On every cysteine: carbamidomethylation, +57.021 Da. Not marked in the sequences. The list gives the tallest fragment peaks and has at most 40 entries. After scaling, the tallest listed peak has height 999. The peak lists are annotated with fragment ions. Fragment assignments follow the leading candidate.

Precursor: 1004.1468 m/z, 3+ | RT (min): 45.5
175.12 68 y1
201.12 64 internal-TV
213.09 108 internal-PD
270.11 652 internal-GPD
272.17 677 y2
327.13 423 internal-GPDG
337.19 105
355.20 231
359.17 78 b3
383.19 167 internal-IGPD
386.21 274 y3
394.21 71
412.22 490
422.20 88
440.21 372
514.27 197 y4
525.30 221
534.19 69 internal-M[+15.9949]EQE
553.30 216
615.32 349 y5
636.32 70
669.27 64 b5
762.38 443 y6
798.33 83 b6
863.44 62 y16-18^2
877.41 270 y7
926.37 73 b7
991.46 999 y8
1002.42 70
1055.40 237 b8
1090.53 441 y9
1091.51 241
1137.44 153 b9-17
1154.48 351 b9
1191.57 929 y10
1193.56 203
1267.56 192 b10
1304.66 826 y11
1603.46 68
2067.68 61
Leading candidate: MLNYM[+15.9949]EQEVIGPDGIITVNDFTQNPR, 90%; or M[+15.9949]LNYMEQEVIGPDGIITVNDFTQNPR, 5%
Too few site-determining ions to place the modification firmly.
PTMs: oxidation on M5; Monoisotopic mass: 3009.4212 Da; Mass error: -0.9 ppm; Matched intensity: 77%; Cleavages seen: 18 of 25; Protein: Ropporin-1A (ROPN1, Q9HAT0); Neutral mass: 3009.419 Da; Residues whose order the peaks leave open: M1-N3, Y4-M5, G11-I15

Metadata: The material is from Homo sapiens. The sample: material: ejaculated spermatozoa. Protease for the digest: trypsin. Note that fragmentation was by HCD.